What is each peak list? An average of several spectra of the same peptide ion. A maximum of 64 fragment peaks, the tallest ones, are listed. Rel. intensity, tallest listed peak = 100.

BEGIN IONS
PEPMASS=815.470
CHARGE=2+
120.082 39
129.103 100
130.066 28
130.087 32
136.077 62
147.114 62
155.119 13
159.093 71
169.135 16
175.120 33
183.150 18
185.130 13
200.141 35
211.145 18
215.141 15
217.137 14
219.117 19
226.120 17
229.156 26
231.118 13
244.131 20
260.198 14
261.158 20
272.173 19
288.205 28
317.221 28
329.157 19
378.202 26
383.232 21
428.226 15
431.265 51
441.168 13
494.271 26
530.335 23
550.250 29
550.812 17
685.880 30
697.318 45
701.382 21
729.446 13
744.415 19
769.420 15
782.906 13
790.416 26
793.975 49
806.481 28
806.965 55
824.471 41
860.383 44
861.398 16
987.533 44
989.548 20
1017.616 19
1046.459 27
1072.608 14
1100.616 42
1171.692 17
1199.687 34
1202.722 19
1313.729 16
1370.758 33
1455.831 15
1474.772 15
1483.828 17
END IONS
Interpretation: ER(+43.01)VPVSIYLVNGIK (99%)
Mods: carbamylation on R2
Molecular formula: C74H124N20O21
Calculated monoisotopic mass: 1628.9250 Da
Source protein: RNA-binding protein Hfq (hfq, P0A6X3)
Position in protein: 18-31
Fragment ions: y(1) at 147.11, y(2) at 260.20, y(3) at 317.22, y(4) at 431.27, y(5) at 530.34, y(7) at 806.48, y(11) at 1202.72, b(2) at 329.16, b(3) at 428.23, b(7) at 824.47, b(8) at 987.53, b(8)²⁺ at 494.27, b(9) at 1100.62, b(9)²⁺ at 550.81, b(10) at 1199.69, b(11) at 1313.73, b(12) at 1370.76, b(12)²⁺ at 685.88, b(13) at 1483.83, y(1)-H2O at 129.10, y(1)-NH3 at 130.09, a(10) at 1171.69, a(13) at 1455.83, prec-NH3²⁺ at 806.97, int. VPVS at 383.23, immonium Y at 136.08

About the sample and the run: Derived from Escherichia coli. Peptide fragmentation: HCD.